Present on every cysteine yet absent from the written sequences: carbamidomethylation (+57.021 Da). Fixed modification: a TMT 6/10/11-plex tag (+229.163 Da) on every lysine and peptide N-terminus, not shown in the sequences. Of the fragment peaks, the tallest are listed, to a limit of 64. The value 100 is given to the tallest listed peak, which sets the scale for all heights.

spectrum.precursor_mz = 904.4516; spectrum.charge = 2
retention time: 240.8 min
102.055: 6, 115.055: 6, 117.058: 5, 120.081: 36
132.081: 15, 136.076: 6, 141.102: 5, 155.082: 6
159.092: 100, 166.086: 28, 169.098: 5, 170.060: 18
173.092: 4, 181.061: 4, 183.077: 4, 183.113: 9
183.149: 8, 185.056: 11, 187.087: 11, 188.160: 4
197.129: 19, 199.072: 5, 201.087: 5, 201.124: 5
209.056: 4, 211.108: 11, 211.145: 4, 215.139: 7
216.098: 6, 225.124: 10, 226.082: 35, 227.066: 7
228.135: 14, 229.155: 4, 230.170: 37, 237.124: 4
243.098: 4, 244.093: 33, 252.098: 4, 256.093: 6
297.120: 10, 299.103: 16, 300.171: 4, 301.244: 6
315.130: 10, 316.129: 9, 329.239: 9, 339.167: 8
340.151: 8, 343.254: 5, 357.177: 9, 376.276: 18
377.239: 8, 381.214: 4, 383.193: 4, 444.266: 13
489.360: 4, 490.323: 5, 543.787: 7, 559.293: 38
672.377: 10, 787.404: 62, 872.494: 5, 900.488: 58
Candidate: VDDIDLWELNEAF (prob. 99%)
Modifications: only the fixed ones; Chemical formula: C80[13C]4H123N16[15N]O27; Explained intensity: 67%; Protein match: acetyl-CoA C-acyltransferase (EMIHUDRAFT_435400, R1ENS0); Protein positions: 312-324; Protein's organism: Emiliania huxleyi; Cleavage: one end was not made by the enzyme; Order not fixed by the main ion series: W7-E11
Assigned peaks: {"y1": 166.09, "y2": 237.12, "b1": 329.24, "b2": 444.27, "b3": 559.29, "b4": 672.38, "b5": 787.40, "b6": 900.49, "a1": 301.24, "a6": 872.49, "internal EA-CO": 173.09, "internal EA-H2O": 183.08, "internal EA": 201.09, "internal NE-CO": 216.10, "internal NE-H2O": 226.08, "internal LN": 228.14, "internal NE": 244.09, "internal NEA-H2O": 297.12, "internal LW": 300.17, "internal NEA": 315.13, "internal WE": 316.13, "internal ELN-H2O": 339.17, "internal ELN": 357.18, "immonium E": 102.06, "immonium F": 120.08, "immonium W": 159.09, "intact tag": 230.17}

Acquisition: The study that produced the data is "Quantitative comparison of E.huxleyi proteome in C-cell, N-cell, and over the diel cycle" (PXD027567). The sample analysed here came from Emiliania huxleyi. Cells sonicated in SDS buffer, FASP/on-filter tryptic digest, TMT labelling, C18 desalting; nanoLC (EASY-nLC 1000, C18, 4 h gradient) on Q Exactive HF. The proteins were cleaved with trypsin. Instrument and fragmentation method: Q Exactive HF, HCD.